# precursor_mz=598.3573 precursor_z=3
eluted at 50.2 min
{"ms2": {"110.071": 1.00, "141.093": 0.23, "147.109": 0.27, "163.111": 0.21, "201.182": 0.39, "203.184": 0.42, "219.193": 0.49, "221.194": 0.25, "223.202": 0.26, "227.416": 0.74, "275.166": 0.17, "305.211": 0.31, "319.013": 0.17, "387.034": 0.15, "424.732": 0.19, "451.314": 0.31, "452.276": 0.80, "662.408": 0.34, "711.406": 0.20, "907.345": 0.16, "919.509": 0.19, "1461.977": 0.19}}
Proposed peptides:
- [+304.2054]-FPLLVAHMEK[+304.2054] (prob. 0.99)
Chemical formula: C70[13C]14H137N19[15N]2O19S
Matched peaks:
110.071,imm H
305.211,intact tag
424.732,y4++
451.314,y1
452.276,b1
662.408,b3
711.406,y3
919.509,y5

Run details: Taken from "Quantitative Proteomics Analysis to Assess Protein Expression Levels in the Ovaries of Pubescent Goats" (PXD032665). Sample: Capra hircus. Experimental condition: strain: Anhui white goat; material: ovary; itraq mix: prepubertal and pubertal ovaries. The digest was prepared with trypsin. The instrument used was Q Exactive HF.